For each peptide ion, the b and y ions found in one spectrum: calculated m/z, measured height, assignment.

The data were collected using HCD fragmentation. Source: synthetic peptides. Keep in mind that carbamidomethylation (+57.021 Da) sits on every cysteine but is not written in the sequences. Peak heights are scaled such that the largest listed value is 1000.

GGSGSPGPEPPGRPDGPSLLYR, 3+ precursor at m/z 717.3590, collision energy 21
-----
(346.136) 320 [b5]
(500.210) 40 [b7]
(567.270) 40 [b13++]
(712.886) 480 [y13++]
(726.305) 120 [b9]
(825.934) 160 [y15++]
(854.444) 120 [y16++]
(902.971) 1000 [y17++]
-----

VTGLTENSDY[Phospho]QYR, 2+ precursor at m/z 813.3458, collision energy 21
-----
(175.119) 120 [y1]
(201.123) 120 [b2]
(258.145) 140 [b3]
(338.182) 110 [y2]
(371.229) 370 [b4]
(466.241) 90 [y3]
(472.277) 180 [b5]
(601.319) 220 [b6]
(628.235) 200 [y9++]
(684.777) 170 [y10++]
(709.271) 150 [y4]
(713.288) 1000 [y11++]
(715.362) 160 [b7]
(763.812) 440 [y12++]
(802.394) 80 [b8]
(824.297) 200 [y5]
(911.329) 480 [y6]
(917.421) 80 [b9]
(1025.372) 610 [y7]
(1154.415) 460 [y8]
(1160.451) 60 [b10]
(1255.463) 1000 [y9]
(1288.509) 80 [b11]
(1368.547) 30 [y10]
(1425.568) 150 [y11]
(1451.573) 50 [b12]
-----

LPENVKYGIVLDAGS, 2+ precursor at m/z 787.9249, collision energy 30
-----
(106.050) 140 [y1]
(163.071) 290 [y2]
(211.144) 340 [b2]
(234.108) 130 [y3]
(340.187) 230 [b3]
(349.135) 250 [y4]
(454.230) 220 [b4]
(462.219) 210 [y5]
(507.785) 80 [b9++]
(553.298) 710 [b5]
(557.319) 410 [b10++]
(613.861) 130 [b11++]
(671.374) 1000 [b12++]
(681.393) 180 [b6]
(706.893) 200 [b13++]
(731.383) 520 [y14++]
(735.404) 90 [b14++]
(844.456) 140 [b7]
(901.478) 280 [b8]
(1014.562) 460 [b9]
(1022.552) 170 [y10]
(1113.630) 570 [b10]
(1226.714) 200 [b11]
(1235.663) 80 [y12]
(1341.741) 150 [b12]
(1364.706) 170 [y13]
-----

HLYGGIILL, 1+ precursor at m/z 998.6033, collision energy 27
-----
(251.150) 220 [b2]
(414.214) 170 [b3]
(471.235) 90 [b4]
(528.257) 130 [b5]
(641.341) 750 [b6]
(748.460) 160 [y7]
(754.425) 1000 [b7]
(861.544) 40 [y8]
(867.509) 930 [b8]
-----

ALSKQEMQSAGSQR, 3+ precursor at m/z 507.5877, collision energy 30
-----
(175.119) 70 [y1]
(185.128) 260 [b2]
(259.638) 30 [y5++]
(272.160) 30 [b3]
(303.178) 20 [y2]
(329.182) 30 [b6++]
(390.210) 80 [y3]
(394.702) 30 [b7++]
(400.255) 10 [b4]
(447.231) 760 [y4]
(458.731) 30 [b8++]
(502.247) 60 [b9++]
(518.268) 460 [y5]
(605.300) 1000 [y6]
(625.301) 70 [y11++]
(657.357) 300 [b6]
(668.817) 550 [y12++]
(725.359) 20 [y13++]
(733.359) 270 [y7]
(788.397) 200 [b7]
(864.399) 70 [y8]
(916.456) 40 [b8]
(993.442) 60 [y9]
(1121.500) 70 [y10]
-----

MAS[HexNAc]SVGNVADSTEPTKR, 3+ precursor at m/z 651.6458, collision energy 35
-----
(175.119) 340 [y1]
(303.214) 30 [y2]
(409.722) 30 [y7++]
(501.314) 970 [y4]
(502.754) 70 [y9++]
(552.288) 20 [y10++]
(609.310) 60 [y11++]
(630.357) 150 [y5]
(637.820) 180 [y12++]
(687.355) 100 [y13++]
(730.871) 110 [y14++]
(731.405) 210 [y6]
(818.437) 830 [y7]
(875.926) 170 [y15++]
(933.464) 620 [y8]
(1004.501) 1000 [y9]
(1103.569) 290 [y10]
(1217.612) 190 [y11]
(1274.634) 970 [y12]
(1373.702) 200 [y13]
(1460.734) 220 [y14]
-----

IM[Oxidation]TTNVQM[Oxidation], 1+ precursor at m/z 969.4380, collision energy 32
-----
(166.053) 200 [y1]
(261.127) 1000 [b2]
(294.112) 990 [y2]
(362.174) 350 [b3]
(393.180) 340 [y3]
(463.222) 270 [b4]
(577.265) 350 [b5]
(676.333) 790 [b6]
-----

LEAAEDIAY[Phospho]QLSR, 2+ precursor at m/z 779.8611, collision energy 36
-----
(175.119) 240 [y1]
(243.134) 1000 [b2]
(262.151) 210 [y2]
(314.171) 470 [b3]
(375.235) 90 [y3]
(385.208) 80 [b4]
(465.726) 10 [y7++]
(503.294) 130 [y4]
(629.278) 40 [b6]
(746.323) 340 [y5]
(817.360) 820 [y6]
(930.444) 490 [y7]
(1045.471) 510 [y8]
(1174.514) 190 [y9]
(1245.551) 210 [y10]
(1316.588) 200 [y11]
-----

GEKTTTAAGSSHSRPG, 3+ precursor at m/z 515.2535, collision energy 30
-----
(173.092) 120 [y2]
(187.071) 120 [b2]
(277.146) 160 [y5++]
(320.662) 120 [y6++]
(392.688) 120 [y8++]
(416.225) 480 [y4]
(428.207) 280 [y9++]
(463.726) 200 [y10++]
(514.249) 360 [y11++]
(553.284) 360 [y5]
(564.768) 680 [b12++]
(615.297) 1000 [y13++]
(640.316) 280 [y6]
(679.345) 320 [y14++]
(727.348) 160 [y7]
(784.370) 400 [y8]
(855.407) 240 [y9]
-----

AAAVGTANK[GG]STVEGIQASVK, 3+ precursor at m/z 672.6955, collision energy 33
-----
(143.081) 620 [b2]
(147.113) 180 [y1]
(214.119) 1000 [b3]
(246.181) 60 [y2]
(313.187) 130 [b4]
(333.213) 190 [y3]
(370.208) 60 [b5]
(404.250) 300 [y4]
(471.256) 50 [b6]
(532.309) 250 [y5]
(645.393) 130 [y6]
(680.875) 100 [y12++]
(702.414) 660 [y7]
(737.897) 90 [y13++]
(773.415) 130 [y14++]
(831.457) 770 [y8]
(852.450) 230 [y16++]
(901.984) 100 [y17++]
(930.525) 370 [y9]
(937.503) 80 [y18++]
(1031.573) 340 [y10]
(1118.605) 640 [y11]
(1360.743) 70 [y12]
(1474.786) 50 [y13]
-----

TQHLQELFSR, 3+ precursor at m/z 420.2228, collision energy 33
-----
(175.119) 230 [y1]
(205.113) 40 [y3++]
(230.114) 30 [b2]
(240.632) 20 [b4++]
(262.151) 330 [y2]
(304.661) 40 [b5++]
(367.172) 300 [b3]
(369.182) 30 [b6++]
(409.219) 1000 [y3]
(480.257) 130 [b4]
(515.277) 30 [y8++]
(522.303) 340 [y4]
(608.315) 100 [b5]
(651.346) 200 [y5]
(737.358) 110 [b6]
(779.405) 60 [y6]
(892.489) 60 [y7]
-----